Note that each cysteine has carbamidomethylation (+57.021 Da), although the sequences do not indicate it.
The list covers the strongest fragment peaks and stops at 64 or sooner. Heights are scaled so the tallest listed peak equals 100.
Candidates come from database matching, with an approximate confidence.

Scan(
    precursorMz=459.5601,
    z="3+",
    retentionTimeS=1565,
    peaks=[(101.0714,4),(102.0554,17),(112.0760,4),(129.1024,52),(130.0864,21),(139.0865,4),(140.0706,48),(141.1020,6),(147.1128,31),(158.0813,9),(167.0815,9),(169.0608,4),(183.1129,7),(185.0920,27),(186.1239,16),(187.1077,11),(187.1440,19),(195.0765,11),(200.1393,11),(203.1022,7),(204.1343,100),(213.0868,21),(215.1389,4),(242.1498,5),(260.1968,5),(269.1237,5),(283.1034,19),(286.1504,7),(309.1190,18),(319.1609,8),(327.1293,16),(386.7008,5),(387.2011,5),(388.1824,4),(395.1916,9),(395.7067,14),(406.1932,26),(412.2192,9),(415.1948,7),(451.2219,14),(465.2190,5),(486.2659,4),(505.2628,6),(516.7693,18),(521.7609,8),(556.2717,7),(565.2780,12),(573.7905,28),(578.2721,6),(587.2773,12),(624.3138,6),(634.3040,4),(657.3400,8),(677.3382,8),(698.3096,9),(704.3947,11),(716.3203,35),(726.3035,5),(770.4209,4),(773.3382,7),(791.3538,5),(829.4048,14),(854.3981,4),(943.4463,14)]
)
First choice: ETNIEREVSDGK (0.99)
Calculated mass: 1375.6579 Da | Bond coverage: 10 of 11 | Observed mass: 1375.658 Da | Order not shown by the fragments: I4-E5
Labelled peaks: 204.1343 y2; 129.1024 y1-H2O; 147.1128 y1; 573.7905 y10(2+); 406.1932 y4; 213.0868 b2-H2O; 130.0864 y1-NH3; 516.7693 y9(2+); 102.0554 a1; 186.1239 y2-H2O; 327.1293 b3-H2O; 451.2219 y8-H2O(2+); 395.7067 y7(2+); 565.2780 y10-NH3(2+); 187.1077 y2-NH3; 319.1609 y3; 203.1022 a2; 286.1504 ER internal; 415.1948 ERE internal; 578.2721 b10-H2O(2+); 505.2628 y5; 624.3138 y11(2+); 386.7008 y7-H2O(2+); 854.3981 b7-H2O; 634.3040 y6; 388.1824 y4-H2O

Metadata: The biological source of the sample is Sparus aurata. Sample conditions: material: liver; trial: overcrowding; time: 54 days. Protein digestion was performed with trypsin. Recorded on Q Exactive.